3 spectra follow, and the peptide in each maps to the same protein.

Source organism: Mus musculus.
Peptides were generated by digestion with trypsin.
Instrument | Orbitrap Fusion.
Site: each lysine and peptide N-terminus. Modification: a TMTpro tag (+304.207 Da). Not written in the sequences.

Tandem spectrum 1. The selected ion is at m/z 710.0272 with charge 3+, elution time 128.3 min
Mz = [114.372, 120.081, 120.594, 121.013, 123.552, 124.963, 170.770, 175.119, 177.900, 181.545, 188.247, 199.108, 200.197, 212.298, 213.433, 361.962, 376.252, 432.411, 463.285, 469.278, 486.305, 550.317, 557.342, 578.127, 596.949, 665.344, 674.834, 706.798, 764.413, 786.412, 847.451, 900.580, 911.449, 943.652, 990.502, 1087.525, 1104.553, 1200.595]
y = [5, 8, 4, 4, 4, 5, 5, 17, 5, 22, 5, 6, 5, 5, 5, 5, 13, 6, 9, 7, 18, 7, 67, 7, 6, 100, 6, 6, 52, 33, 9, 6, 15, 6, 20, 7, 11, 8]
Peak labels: 175.119 y1, 486.305 y4, 557.342 y5, 786.412 y8, 990.502 y10, 1104.553 y11, 376.252 b1, 463.285 b2, 550.317 b3, 665.344 b4, 764.413 b5, 911.449 b6, 469.278 y4-17, 1087.525 y11-17, 1200.595 y12-17, 847.451 b6-64, 199.108 PT internal, 120.081 immonium F
Putative peptide: ASSDVM[Oxidation]LNGFGGDAPTLR
Conf.: 99%

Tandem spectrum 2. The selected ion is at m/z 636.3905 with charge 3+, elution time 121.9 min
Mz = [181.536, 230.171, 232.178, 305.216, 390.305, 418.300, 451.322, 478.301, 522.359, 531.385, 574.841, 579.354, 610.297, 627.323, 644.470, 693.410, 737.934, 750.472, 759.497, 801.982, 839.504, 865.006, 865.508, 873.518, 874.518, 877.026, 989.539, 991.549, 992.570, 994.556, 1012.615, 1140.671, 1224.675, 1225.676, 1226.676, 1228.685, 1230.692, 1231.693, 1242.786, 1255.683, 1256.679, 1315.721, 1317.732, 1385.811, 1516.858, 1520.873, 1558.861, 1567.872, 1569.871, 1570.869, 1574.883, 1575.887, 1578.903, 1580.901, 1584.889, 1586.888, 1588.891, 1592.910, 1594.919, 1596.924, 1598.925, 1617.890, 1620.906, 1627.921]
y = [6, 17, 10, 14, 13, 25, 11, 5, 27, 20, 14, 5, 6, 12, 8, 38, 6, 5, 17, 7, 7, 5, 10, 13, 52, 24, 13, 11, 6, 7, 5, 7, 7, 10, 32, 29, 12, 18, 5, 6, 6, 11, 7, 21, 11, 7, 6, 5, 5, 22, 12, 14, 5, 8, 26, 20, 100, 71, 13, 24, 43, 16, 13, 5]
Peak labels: 451.322 y1, 522.359 y2, 750.472 y4, 992.570 y7, 574.841 y8^2, 418.300 b1, 531.385 b2, 644.470 b3, 759.497 b4, 579.354 b8^2, 1385.811 b10, 693.410 b10^2, 478.301 b6-17^2, 1012.615 b7-17, 1140.671 b8-17, 390.305 a1, 305.216 cleaved tag
Putative peptide: LLLDRGGQIDAK
Conf.: 99%

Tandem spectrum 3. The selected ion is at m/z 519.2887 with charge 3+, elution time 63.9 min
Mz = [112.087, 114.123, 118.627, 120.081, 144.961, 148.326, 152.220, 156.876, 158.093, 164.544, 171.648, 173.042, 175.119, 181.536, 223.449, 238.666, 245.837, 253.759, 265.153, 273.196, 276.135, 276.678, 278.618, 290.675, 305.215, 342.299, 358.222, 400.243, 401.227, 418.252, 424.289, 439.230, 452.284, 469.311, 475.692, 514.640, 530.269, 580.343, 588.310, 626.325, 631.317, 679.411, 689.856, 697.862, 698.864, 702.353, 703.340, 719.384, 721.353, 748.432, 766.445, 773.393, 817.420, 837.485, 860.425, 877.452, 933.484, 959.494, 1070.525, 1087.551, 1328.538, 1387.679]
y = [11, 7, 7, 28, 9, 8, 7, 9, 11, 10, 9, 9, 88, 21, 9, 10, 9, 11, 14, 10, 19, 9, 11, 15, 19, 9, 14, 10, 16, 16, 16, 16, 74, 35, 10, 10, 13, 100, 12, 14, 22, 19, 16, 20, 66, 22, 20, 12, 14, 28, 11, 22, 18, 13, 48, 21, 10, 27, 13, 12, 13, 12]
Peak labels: 175.119 y1, 418.252 y3, 719.384 y6, 877.452 y8, 439.230 y8^2, 452.284 b1, 580.343 b2, 679.411 b3, 766.445 b4, 837.485 b5, 158.093 y1-17, 400.243 y3-18, 401.227 y3-17, 530.269 y4-17, 631.317 y5-17, 702.353 y6-17, 773.393 y7-17, 860.425 y8-17, 959.494 y9-17, 1087.551 y10-17, 748.432 b4-18, 424.289 a1, 112.087 immonium R-17, 120.081 immonium F, 305.215 cleaved tag
Putative peptide: FQVSAATESRR
Conf.: 99%

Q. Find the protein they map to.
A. Ankyrin-2 (Ank2, Q8C8R3).